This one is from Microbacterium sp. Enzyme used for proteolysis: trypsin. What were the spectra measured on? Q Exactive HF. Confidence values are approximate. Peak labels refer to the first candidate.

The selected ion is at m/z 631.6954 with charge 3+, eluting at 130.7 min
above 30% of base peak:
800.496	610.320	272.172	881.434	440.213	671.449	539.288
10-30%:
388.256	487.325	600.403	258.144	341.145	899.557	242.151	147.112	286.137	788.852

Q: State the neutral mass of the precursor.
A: It comes to 1892.064 Da, via (m/z − 1.00728) × 3.

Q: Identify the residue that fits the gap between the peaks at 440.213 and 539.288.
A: The two peaks differ by 99.075; this matches valine (V), residue mass 99.068.

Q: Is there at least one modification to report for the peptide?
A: No, there is none to report.

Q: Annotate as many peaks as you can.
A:
147.11 → y1
388.26 → y3
487.33 → y4
600.40 → y5
671.45 → y6
800.50 → y7
899.56 → y8
341.15 → b3
440.21 → b4
539.29 → b5
610.32 → b6
881.43 → b9
258.14 → y2-NH3
242.15 → internal LQ

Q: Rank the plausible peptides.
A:
1. PNEVVAVGDLVEALVLQK (confidence 99%)

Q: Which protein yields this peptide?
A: 30S ribosomal protein S1 (rpsA, A0ACD4B9M4, Microbacterium maritypicum), residues 78 to 95.